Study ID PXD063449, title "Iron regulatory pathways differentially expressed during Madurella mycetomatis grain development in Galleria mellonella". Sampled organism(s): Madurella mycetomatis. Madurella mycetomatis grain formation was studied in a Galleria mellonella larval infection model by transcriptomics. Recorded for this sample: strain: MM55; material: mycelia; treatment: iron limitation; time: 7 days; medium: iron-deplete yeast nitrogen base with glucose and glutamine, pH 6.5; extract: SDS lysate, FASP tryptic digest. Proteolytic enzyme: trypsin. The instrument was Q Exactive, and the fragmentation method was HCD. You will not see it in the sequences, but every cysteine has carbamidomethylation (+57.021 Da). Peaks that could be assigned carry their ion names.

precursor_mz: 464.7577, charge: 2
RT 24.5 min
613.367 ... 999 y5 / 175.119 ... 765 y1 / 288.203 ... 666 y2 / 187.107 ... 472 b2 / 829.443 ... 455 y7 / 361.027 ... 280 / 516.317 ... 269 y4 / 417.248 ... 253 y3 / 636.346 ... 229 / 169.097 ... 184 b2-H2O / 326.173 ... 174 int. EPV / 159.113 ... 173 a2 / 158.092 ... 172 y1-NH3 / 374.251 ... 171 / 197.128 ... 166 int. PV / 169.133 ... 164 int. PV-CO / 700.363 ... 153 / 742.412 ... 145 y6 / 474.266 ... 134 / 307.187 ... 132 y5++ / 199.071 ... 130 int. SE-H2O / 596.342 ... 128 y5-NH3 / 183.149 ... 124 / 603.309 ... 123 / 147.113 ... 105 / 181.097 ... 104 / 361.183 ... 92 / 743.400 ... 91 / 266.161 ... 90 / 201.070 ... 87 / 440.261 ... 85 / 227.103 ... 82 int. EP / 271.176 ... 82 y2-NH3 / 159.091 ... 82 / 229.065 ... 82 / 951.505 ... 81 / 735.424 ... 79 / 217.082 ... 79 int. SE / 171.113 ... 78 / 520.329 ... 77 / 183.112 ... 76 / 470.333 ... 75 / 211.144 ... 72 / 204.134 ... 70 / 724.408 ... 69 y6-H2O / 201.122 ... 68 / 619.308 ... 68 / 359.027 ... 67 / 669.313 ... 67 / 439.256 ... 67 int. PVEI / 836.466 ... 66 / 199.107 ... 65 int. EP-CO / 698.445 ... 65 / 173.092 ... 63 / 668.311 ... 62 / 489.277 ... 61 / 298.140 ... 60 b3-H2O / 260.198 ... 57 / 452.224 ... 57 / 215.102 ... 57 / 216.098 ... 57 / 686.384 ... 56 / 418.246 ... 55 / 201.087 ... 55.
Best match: VSEPVEIR (99%)
Elemental formula: C40H69N11O14
Explained intensity: 62%
Bond coverage: 7 of 7
Observed mass: 927.501 Da